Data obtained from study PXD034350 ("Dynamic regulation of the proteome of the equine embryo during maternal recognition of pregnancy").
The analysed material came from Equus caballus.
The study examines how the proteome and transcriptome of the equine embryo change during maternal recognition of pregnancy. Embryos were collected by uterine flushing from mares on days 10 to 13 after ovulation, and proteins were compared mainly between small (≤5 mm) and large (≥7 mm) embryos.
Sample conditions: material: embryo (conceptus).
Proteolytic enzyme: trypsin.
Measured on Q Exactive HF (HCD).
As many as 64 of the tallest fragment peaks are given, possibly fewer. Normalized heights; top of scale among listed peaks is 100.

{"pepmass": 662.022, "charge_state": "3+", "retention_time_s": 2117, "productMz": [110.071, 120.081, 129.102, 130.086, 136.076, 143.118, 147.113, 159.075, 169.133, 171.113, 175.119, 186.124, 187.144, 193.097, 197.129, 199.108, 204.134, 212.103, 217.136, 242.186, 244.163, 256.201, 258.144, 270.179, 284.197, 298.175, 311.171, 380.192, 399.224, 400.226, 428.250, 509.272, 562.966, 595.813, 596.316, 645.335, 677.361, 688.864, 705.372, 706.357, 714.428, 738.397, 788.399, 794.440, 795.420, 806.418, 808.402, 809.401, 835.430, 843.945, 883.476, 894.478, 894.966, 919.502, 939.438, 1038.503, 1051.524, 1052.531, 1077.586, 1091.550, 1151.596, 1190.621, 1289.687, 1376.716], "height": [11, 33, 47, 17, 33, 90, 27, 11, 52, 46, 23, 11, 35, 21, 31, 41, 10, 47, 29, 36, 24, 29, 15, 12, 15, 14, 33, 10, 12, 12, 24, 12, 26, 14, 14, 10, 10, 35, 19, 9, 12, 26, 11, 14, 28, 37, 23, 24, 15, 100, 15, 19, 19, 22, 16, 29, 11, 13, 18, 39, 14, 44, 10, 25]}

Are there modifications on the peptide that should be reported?
The answer is yes: carbamidomethylation on D10 and carbamidomethylation on C13.

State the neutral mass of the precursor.
The value is 1983.044 Da, the product of (m/z − 1.00728) and 3.

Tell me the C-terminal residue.
K, that is, lysine.

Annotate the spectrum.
{"y1-H2O": 129.102, "y1-NH3": 130.086, "y1": 147.113, "a2": 169.133, "internal PT-CO": 171.113, "b2": 197.129, "internal PT": 199.108, "internal PN": 212.103, "y2-H2O": 258.144, "a3": 270.179, "b3": 298.175, "internal PNV": 311.171, "b5": 509.272, "y14^3": 562.966, "y9^2": 595.813, "y9^2 iso1": 596.316, "b7-H2O": 677.361, "y11^2": 688.864, "y5": 705.372, "y12^2": 738.397, "b8": 794.440, "y13^2": 795.420, "y6": 806.418, "y14-NH3^2": 835.430, "y14^2": 843.945, "y7": 919.502, "y8": 1091.550, "y9": 1190.621, "y10": 1289.687, "y11": 1376.716}

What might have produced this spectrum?
VPTPNVSVVD(+57.02)LTC(+57.02)RLEK
Match confidence: strong